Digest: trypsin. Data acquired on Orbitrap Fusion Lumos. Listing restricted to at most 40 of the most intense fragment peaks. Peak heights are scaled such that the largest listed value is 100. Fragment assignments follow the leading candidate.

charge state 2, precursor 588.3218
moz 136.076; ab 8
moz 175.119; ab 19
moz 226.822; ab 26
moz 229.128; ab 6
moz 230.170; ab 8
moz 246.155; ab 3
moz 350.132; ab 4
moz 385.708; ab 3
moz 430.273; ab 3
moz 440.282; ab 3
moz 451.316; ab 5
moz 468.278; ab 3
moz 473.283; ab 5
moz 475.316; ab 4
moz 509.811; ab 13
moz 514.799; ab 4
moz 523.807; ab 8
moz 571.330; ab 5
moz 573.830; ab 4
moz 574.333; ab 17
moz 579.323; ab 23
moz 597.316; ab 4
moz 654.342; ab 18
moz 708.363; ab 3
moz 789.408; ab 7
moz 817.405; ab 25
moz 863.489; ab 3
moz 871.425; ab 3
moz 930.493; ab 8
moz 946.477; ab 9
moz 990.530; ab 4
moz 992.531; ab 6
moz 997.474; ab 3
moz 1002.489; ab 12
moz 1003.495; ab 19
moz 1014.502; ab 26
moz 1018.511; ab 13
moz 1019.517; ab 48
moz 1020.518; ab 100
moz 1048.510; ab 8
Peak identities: 136.076 Imm-Y | 175.119 y1 | 229.128 y2-NH3 | 246.155 y2 | 350.132 internal EGY | 440.282 a1 | 468.278 b1 | 579.323 y5 | 597.316 b2 | 654.342 b3 | 708.363 y6 | 789.408 a4 | 817.405 b4 | 930.493 b5
Top hit: (tmtpro)-YEGYIAR
Probability correct: 0.99
Modifications: a TMTpro tag on the N-terminus
Formula: C48[13C]7H83N11[15N]2O15
Explained intensity: 27%
Cleavages seen: 6 of 6
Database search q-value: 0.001